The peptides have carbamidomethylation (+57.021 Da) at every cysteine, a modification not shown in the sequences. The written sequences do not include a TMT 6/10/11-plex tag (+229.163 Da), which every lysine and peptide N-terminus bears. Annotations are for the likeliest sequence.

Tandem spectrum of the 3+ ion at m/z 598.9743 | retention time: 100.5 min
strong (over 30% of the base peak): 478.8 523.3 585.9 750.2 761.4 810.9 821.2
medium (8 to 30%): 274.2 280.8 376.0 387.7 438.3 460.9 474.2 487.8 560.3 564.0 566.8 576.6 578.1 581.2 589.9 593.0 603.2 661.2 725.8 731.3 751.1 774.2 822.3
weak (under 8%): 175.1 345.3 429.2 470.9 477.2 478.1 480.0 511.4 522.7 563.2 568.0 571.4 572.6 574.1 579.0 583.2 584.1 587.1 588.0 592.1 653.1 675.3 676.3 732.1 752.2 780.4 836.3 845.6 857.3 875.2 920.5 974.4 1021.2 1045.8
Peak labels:
- y_1 +R, 175.1
- y_2 +V, 274.2
- y_4 +EA, 474.2
- y_5 +E, 603.2
- y_6 +F, 750.2
- y_7 +A, 821.2
- y_8 +V, 920.5
- y_8++, 460.9
- b_4, 675.3
- b_5 +V, 774.2
- b_5++, 387.7
- b_6 +T, 875.2
- b_6++, 438.3
- b_7 +V, 974.4
- b_7++, 487.8
- b_8++ +A, 523.3
- b_10++ +FE, 661.2
- b_12++ +EA, 761.4
- b_13++ +V, 810.9
- b_6-H2O, 857.3
- b_7-H2O++, 478.8
- y_13++ or b_11++, 725.8
- parent-H2O+++, 593.0
- y_6 iso1, 751.1
- y_7 iso1, 822.3
Best candidate: DDTNVTVAFEEAVR
Reliability: very high, 99%
Formula: C74[13C]4H124N19[15N]O28; Error: +0.7 ppm; Intensity explained: 69%; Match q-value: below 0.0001; From protein: Ras-related protein Rab-9B (Rab9b, Q8BHH2); Position in protein: 157-170; Taxon: Mus musculus; Order not shown by the fragments: D1-N4, E11-A12

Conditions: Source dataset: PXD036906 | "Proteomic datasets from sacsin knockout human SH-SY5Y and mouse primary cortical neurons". The specimen is from Mus musculus. The study asks how loss of sacsin, the protein mutated in the inherited cerebellar ataxia ARSACS, causes cellular deficits. Sacsin knockout and wild type human SH-SY5Y cells and mouse primary cortical neurons were profiled by proteome, phosphoproteome, kinome and surfaceome analyses. The single run here is a TMT-multiplexed primary neuron proteome search result that combines both genotypes. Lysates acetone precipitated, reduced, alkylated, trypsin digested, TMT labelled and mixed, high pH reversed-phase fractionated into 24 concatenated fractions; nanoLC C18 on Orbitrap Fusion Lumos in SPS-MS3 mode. Protein cleavage by trypsin. The peptide ions were fragmented by CID. Fragment tolerance: 0.5 m/z.